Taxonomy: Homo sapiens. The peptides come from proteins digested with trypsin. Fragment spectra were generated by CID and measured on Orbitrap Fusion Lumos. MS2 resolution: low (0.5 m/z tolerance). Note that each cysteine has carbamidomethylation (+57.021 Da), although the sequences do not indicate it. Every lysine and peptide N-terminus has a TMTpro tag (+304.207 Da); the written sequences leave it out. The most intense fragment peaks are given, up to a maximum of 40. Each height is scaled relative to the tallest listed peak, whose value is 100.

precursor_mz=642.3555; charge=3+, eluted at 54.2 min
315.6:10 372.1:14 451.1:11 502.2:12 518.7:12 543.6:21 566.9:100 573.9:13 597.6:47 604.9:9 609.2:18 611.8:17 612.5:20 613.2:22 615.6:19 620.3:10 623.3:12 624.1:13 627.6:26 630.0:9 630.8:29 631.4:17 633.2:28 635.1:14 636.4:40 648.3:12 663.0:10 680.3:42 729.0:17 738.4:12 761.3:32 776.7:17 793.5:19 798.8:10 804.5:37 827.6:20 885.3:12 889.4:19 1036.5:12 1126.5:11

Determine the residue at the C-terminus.
Residue: arginine (R).

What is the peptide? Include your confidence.
  NQTLQNEILGHTPR - 0.99

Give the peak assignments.
518.7  y9^2+
566.9  b7^2+
620.3  a3
623.3  b8^2+
636.4  precursor-18^3+
648.3  b3
680.3  y6
761.3  b4
776.7  b11^2+
793.5  y7
827.6  b12^2+
889.4  b5
1036.5  y9

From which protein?
Spectrin beta chain, erythrocytic (SPTB, P11277), residues 1520 to 1533.